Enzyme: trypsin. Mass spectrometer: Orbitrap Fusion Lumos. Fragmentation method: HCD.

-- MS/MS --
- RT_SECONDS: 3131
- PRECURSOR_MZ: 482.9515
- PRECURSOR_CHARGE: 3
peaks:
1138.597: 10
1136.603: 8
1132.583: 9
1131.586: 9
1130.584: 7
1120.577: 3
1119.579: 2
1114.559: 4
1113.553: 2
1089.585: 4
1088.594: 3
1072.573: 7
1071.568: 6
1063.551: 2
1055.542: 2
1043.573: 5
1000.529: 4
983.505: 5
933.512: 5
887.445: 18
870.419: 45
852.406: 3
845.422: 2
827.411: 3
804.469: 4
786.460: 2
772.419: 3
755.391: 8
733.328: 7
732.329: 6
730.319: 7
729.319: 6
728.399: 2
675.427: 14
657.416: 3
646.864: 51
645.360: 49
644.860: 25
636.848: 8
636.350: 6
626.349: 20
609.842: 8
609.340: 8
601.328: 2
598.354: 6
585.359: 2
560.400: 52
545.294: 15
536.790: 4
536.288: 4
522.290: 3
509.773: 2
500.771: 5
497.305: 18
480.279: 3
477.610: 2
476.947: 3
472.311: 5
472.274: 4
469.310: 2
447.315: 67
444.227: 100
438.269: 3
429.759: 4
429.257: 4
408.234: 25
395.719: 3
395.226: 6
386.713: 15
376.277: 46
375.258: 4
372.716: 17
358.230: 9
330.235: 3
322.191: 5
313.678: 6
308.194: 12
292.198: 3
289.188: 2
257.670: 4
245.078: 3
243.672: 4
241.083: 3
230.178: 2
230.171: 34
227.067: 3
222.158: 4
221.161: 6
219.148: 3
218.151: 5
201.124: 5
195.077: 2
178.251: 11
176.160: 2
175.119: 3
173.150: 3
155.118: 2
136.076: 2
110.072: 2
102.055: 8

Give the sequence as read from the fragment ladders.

The precursor has m/z 482.9515 and charge 3+, which gives a neutral mass of 1445.833 Da.

y series, C-terminal residue first, counted from water plus a proton (19.018):
y1 376.277: +357.259 = K(+229.16)
y2 447.315: +71.038 = A
y3 560.400: +113.085 = L/I
y4 675.427: +115.027 = D
y5 804.469: +129.042 = E
y6 933.512: +129.043 = E
Gap between the last y ion and the whole peptide (MH+): 513.33 = a gap that could be Q + R, after taking off the terminal +229.16

b series | from N-terminus | start H+ (1.007):
b1 358.230: +357.223 = Q with the terminal +229.16
b? 772.419: +414.189 = residues not identified by this step
b? 887.445: +115.026 = D
b? 1000.529: +113.084 = L/I
b? 1071.568: +71.039 = A
From: last b ion; to: whole peptide (MH+ - H2O); difference: 357.26 = K(+229.16)

The complement of y 933.512 lies 156.11 from b 358.230: R

(+229.16)-QREEDLAK(+229.16), calculated mass 1445.824 Da, is the peptide that was matched. Caveat: nothing in these steps tells L from I.

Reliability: confident
Ions assigned: 376.277 y1, 447.315 y2, 560.400 y3, 675.427 y4, 804.469 y5, 933.512 y6, 358.230 b1, 257.670 b2++, 322.191 b3++, 772.419 b4, 386.713 b4++, 887.445 b5, 444.227 b5++, 1000.529 b6, 500.771 b6++, 1071.568 b7, 536.288 b7++, 657.416 y4-H2O, 786.460 y5-H2O, 497.305 b2-NH3, 626.349 b3-NH3, 313.678 b3-NH3++, 755.391 b4-NH3, 870.419 b5-NH3, 983.505 b6-NH3, 330.235 a1, 1043.573 a7, 476.947 parent-H2O+++, 227.067 int(ED-H2O), 245.078 int(ED), 102.055 imm. E, 230.171 tag ion, 536.790 b7++ M+1, 1072.573 b7 M+1